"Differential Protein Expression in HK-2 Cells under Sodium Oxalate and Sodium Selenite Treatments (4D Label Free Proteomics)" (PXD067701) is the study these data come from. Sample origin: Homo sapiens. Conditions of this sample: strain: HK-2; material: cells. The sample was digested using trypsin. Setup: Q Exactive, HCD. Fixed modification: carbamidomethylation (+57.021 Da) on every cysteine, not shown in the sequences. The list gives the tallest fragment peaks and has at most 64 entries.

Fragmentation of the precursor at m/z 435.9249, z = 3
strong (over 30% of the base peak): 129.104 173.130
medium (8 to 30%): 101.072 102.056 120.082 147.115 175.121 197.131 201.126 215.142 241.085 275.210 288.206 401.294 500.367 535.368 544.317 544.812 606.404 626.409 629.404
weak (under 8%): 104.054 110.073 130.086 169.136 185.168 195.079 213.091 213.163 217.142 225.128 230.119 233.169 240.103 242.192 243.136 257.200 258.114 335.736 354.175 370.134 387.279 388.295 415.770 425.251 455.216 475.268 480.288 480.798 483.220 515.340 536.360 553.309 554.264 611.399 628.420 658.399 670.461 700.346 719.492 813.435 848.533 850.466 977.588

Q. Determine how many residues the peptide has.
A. Number of residues: 11.

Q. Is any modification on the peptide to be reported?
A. Modifications to report: none.

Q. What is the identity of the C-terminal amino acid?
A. The residue is lysine (K).

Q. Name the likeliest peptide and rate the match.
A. SLQEEIAFLKK
How sure: 99%
Could also be: none

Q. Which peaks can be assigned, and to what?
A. Imm-Q 101.072, Imm-E 102.056, Imm-F 120.082, y1-18 129.104, y1-17 130.086, y1 147.115, a2 173.130, b2 201.126, internal EI-28 215.142, internal EI-18 225.128, internal EI 243.136, y2-18 257.200, y2 275.210, y3 388.295, y7-18^2+ 415.770, y8-18^2+ 480.288, y4 535.368, y9-18^2+ 544.317, y9-17^2+ 544.812, y5 606.404, y6 719.492, y7 848.533, y8 977.588

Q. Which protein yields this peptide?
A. Vimentin (VIM, P08670), residues 226 to 236.

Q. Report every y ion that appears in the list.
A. y1, y2, y3, y4, y5, y6, y7 and y8.